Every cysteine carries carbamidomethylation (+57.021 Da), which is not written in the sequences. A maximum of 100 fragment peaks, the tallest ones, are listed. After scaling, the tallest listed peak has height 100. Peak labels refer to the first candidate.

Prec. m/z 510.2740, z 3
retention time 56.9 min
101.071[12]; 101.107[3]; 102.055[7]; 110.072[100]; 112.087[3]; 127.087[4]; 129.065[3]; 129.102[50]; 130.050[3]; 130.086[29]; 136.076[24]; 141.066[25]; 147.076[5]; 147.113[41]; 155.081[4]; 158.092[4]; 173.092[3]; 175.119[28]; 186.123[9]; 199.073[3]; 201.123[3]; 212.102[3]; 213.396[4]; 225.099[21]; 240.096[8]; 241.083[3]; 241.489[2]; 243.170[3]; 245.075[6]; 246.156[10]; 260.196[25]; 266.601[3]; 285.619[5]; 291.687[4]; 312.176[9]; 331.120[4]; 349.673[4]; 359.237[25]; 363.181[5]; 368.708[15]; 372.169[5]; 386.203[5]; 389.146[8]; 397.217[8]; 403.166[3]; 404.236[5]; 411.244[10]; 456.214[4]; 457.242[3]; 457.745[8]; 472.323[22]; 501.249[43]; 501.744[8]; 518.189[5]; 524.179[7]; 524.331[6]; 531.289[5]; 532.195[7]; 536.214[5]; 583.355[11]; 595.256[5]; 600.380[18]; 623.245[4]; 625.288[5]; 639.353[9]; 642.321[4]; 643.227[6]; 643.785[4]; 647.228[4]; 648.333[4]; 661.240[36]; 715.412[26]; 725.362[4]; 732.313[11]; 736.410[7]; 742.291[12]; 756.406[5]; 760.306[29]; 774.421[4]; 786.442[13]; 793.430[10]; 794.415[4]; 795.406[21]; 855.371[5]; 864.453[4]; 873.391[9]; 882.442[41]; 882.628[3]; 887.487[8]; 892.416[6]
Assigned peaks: y1 = 175.119, y2 = 246.156, y3 = 359.237, y4 = 472.323, y5 = 600.380, y6 = 715.412, y7 = 786.442, y8 = 887.487, y13 2+ = 736.410, b2 = 186.123, b4 = 386.203, b6 = 642.321, y1-NH3 = 158.092, y5-NH3 = 583.355, b6-NH3 = 625.288, b7-H2O = 725.362, b7-H2O 2+ = 363.181, b9-H2O 2+ = 456.214, internal-KAEQ = 457.242, imm Q = 101.071, imm K = 101.107, imm E = 102.055, imm R-NH3 = 112.087
Possible peptides:
  GKAEQQTADQLLAR	99%
Modifications: none; Formula: C63H109N21O23; Monoisotopic mass: 1527.8005 Da; Share of listed intensity explained: 23%; Cleavages seen: 11 of 13; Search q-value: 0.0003; Observed mass: 1527.800 Da; Residues the ladder does not order: A3-E4
Probable co-eluting peptide: HSFCEVLK/2 at m/z 510.25, with y1 = 147.113, b2 = 225.099, y2 = 260.196, b4 = 532.195, y5 = 648.333, b5 = 661.240, b6 = 760.306, y6 = 795.406, b7 = 873.391, y7 = 882.442

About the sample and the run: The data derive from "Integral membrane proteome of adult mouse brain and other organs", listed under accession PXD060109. The sample was prepared from Mus musculus. Conditions of this sample: genotype: wild type; material: heart; extract: integral membrane fraction (carbonate-extracted); time: adult. Protease: trypsin.